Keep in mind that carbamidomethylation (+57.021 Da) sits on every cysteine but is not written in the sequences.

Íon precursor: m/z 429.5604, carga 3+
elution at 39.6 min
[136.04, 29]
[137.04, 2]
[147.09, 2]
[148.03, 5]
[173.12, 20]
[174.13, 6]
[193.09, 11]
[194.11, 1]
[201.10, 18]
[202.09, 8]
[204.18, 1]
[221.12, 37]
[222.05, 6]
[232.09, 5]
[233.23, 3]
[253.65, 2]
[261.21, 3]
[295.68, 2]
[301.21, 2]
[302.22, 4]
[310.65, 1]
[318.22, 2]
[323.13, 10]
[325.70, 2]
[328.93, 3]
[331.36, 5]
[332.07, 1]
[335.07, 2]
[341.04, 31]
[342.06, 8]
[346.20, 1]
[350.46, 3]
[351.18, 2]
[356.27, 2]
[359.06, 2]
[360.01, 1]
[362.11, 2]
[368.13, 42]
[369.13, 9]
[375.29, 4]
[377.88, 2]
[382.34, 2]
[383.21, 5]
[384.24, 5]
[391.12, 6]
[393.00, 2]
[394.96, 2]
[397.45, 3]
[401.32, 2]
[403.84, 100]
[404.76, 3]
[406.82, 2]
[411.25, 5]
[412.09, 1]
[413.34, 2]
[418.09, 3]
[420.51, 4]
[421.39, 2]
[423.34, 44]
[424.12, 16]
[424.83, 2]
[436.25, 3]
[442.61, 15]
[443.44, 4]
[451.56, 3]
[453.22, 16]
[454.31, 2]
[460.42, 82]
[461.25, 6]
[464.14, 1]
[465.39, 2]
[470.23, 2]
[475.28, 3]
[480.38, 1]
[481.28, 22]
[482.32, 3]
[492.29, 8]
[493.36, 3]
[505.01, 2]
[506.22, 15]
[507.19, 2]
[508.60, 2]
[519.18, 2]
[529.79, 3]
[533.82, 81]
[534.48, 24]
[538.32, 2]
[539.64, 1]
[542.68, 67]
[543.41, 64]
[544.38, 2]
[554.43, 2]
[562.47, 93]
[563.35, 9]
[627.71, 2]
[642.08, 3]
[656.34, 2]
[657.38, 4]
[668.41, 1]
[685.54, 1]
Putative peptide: YGFLGSRPFSR (very strong)
Modifications: none
Molecular formula: C60H87N17O15
Theoretical neutral mass: 1285.6568 Da
Explained intensity: 52%
Cleavages seen: 5 of 10
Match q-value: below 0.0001
Source protein: Uracil-DNA glycosylase (ung, U1F872)
Protein's organism: Cutibacterium granulosum
Measured neutral mass: 1285.659 Da
Order taken from the database: G5-R7, P8-R11
Fragment assignments: imm Y (136.04) | a_2 (193.09) | b_2 (221.12) | y_5-NH3^2 or y_5-H2O^2 (323.13) | b_3 (368.13) | b_3+i (369.13) | y_7^2 (403.84) | a_4 (453.22) | y_8^2 (460.42) | b_4 (481.28) | b_4+i (482.32) | y_4 (506.22) | y_4+i (507.19) | y_9^2 (533.82) | y_10^2 (562.47)

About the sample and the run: Sample from Cutibacterium granulosum DSM 20700. Digestion protease: trypsin. Run on Orbitrap Fusion Lumos, fragmented with CID. Fragment tolerance: 0.5 m/z.